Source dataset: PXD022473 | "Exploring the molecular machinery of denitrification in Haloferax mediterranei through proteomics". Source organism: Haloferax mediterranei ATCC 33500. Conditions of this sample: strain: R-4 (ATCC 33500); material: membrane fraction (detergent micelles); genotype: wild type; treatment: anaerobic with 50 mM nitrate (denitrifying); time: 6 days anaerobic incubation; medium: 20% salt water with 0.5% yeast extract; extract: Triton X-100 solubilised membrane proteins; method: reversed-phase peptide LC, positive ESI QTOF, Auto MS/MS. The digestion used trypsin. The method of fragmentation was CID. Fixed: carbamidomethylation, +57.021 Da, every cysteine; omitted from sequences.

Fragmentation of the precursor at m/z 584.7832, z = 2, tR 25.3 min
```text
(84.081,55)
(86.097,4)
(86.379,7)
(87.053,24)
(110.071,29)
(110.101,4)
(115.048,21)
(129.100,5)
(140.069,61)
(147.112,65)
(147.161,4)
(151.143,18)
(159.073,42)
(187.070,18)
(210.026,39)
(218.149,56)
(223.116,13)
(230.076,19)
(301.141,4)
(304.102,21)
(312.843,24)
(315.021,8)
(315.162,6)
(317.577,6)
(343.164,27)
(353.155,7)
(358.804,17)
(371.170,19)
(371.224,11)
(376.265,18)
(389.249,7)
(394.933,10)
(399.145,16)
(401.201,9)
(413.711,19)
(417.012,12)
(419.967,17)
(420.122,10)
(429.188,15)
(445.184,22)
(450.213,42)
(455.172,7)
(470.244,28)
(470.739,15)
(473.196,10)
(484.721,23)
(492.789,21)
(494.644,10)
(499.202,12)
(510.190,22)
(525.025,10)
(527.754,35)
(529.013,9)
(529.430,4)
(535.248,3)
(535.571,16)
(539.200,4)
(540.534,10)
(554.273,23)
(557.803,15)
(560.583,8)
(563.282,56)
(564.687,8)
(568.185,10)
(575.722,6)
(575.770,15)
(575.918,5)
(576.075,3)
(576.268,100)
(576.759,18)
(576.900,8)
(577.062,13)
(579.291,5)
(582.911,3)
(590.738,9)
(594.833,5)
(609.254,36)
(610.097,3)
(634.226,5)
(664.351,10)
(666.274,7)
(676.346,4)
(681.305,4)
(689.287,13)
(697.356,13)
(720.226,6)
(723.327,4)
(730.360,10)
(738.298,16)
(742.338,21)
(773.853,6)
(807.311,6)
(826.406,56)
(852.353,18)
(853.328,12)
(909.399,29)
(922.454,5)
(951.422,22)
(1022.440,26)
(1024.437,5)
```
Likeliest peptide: (+43.01)-ADLENHEVAK
Certainty: moderate, 70%
Identified fragments: {"84.081": "imm. K-NH3", "86.097": "imm. L/I", "110.071": "imm. H", "115.048": "b1", "129.100": "y1-H2O", "147.112": "y1", "218.149": "y2", "230.076": "b2", "315.162": "a3", "343.164": "b3", "353.155": "b6-H2O++", "413.711": "y7++", "470.244": "y8++", "510.190": "int(ENHE)", "527.754": "y9++", "575.770": "precursor-H2O++", "576.268": "precursor-NH3++", "697.356": "y6", "826.406": "y7", "852.353": "b7", "922.454": "y8-NH3", "951.422": "b8", "1022.440": "b9"}